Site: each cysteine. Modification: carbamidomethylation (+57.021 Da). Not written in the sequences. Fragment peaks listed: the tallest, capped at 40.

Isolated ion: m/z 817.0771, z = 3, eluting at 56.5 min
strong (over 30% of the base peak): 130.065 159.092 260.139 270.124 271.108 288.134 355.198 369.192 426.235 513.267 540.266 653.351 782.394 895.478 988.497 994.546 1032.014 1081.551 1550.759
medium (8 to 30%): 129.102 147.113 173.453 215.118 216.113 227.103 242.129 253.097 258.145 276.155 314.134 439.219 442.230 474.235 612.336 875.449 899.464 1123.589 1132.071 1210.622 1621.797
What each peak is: {"y1 +K": 147.113, "y2 +E": 276.155, "y3 +Y": 439.219, "y4 +T": 540.266, "y5 +I": 653.351, "y6 +E": 782.394, "y7 +I": 895.478, "y8 +V": 994.546, "y9 +E": 1123.589, "y10 +S": 1210.622, "y13 +PDQ": 1550.759, "y14 +A": 1621.797, "y15++ +K": 875.449, "y17++ +PE": 988.497, "y18++ +S": 1032.014, "y19++ +V": 1081.551, "y20++ +T": 1132.071, "b2 +WT": 288.134, "b4 +VS": 474.235, "b8": 899.464, "y1-H2O": 129.102, "y2-H2O": 258.145, "b2-H2O": 270.124, "b3-H2O": 369.192, "a2": 260.139, "int PE": 227.103, "int SPE": 314.134, "int PEK": 355.198, "int PEKA": 426.235, "int SPEK": 442.230, "W immonium": 159.092}
Interpretation: WTVSPEKAPDQSEVIEITYEK (99%)
Mods: none
Calculated monoisotopic mass: 2448.2060 Da
Error: +1.4 ppm
Bond coverage: 17 of 20
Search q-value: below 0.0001
Source protein: Argininosuccinate synthase (argG, A0AA86ANM8)
Position in protein: 210-230
Species: Sulfurospirillum multivorans
Stretches of unproven order: P5-E6, P9-Q11

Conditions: Species in the dataset: Sulfurospirillum multivorans and Sulfurospirillum cavolei NBRC 109482. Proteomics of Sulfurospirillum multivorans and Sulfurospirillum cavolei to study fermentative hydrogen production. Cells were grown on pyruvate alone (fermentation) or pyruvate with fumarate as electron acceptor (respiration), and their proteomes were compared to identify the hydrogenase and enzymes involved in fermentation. Conditions of this sample: material: cells; extract: crude extract, short SDS gel cleanup. The enzyme used for digestion was trypsin. How were the spectra acquired? On Orbitrap Fusion, using HCD.